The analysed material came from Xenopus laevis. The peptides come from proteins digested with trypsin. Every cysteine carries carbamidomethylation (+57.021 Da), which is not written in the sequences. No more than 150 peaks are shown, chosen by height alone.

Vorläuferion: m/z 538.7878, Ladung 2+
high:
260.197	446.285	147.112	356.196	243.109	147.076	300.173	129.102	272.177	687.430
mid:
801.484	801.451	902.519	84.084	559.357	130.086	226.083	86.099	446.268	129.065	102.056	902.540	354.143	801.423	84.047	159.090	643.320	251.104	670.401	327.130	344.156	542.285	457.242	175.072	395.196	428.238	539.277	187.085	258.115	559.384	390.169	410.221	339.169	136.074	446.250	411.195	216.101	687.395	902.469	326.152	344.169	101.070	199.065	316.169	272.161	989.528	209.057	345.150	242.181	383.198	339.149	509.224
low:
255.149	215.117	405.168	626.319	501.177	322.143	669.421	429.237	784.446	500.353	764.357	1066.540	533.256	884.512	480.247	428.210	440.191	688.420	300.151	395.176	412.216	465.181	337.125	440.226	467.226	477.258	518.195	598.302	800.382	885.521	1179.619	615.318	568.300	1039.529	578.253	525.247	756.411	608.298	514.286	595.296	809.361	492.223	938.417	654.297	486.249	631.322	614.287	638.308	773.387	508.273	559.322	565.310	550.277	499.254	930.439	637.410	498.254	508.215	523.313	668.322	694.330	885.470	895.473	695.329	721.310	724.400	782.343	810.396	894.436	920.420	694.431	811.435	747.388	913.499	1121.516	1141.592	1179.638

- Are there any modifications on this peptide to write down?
  None to report.

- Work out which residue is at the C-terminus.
  Lysine (K)

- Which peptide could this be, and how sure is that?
  #1 SSTNQLWIK 0.90

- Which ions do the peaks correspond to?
  147.112 y1, 260.197 y2, 446.268 y3, 559.357 y4, 687.430 y5, 801.451 y6, 902.519 y7, 989.528 y8, 175.072 b2, 390.169 b4, 631.322 b6, 930.439 b8, 129.102 y1-H2O, 130.086 y1-NH3, 242.181 y2-H2O, 670.401 y5-NH3, 784.446 y6-NH3, 884.512 y7-H2O, 885.470 y7-NH3, 486.249 y8-H2O(2+), 258.115 b3-H2O, 501.177 b5-NH3, 614.287 b6-NH3, 800.382 b7-NH3, 147.076 a2, 902.469 a8, 344.156 int TNQ, 356.196 int NQL, 457.242 int TNQL, 86.099 imm. L/I, 101.070 imm. Q, 159.090 imm. W, 885.521 y7-H2O 13C

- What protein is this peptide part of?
  Bone morphogenetic protein 1 (bmp1, P98070), residues 483 to 491; number of other genes with the same peptide: 1.

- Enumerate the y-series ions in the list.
  y1, y2, y3, y4, y5, y6, y7 and y8.

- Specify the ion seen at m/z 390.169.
  The peak at m/z 390.169 is the ion b4, which here means the first 4 residues (SSTN), charge 1+.

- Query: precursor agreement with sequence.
  That is an error of -4.8 ppm, since the calculated m/z is 538.7904.